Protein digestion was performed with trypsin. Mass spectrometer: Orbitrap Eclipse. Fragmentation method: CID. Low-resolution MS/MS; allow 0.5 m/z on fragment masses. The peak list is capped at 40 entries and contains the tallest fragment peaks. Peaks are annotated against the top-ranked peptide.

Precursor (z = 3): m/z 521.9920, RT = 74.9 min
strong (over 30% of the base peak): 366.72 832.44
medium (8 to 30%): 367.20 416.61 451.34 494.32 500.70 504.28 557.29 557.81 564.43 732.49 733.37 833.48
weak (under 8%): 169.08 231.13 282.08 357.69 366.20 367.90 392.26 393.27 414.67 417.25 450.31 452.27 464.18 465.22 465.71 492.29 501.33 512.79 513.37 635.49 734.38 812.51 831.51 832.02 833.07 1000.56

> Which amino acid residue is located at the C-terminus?
The residue is lysine (K).

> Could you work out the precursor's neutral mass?
Neutral mass: 1562.954 Da; formula: (m/z − 1.00728) × 3.

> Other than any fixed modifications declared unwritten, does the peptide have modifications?
Yes. Mods: a TMTpro tag on the N-terminus and a TMTpro tag on K9.

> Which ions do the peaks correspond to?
[(366.72, "y4++"), (416.61, "y5++ or b5++"), (451.34, "y1+"), (452.27, "y1+ isotope"), (465.22, "b6++"), (500.70, "b7++"), (557.29, "b8++"), (564.43, "y2+"), (732.49, "y4+"), (831.51, "y5+"), (832.44, "b5+"), (1000.56, "b7+")]

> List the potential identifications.
* (tmtpro)-IADEVPALK(tmtpro) 99%

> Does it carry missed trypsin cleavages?
No, none.

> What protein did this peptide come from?
Putative membrane protein (KY5_2045, A0A291Q6F1), residues 194 to 202.

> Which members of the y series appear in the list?
y1, y2, y4 and y5.